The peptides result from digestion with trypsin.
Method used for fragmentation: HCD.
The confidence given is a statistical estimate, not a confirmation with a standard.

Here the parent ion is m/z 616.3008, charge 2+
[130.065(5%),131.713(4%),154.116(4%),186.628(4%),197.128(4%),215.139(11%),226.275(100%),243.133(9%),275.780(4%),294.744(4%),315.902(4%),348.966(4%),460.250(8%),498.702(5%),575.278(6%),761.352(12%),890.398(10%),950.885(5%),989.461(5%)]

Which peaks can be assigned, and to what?
y4 460.250, y5 +D 575.278, y6 +W 761.352, y7 +E 890.398, y8 +V 989.461, b2 +EL 243.133, a2 215.139

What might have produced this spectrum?
ELVEWDGLDR - 99%

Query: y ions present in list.
y4, y5, y6, y7 and y8.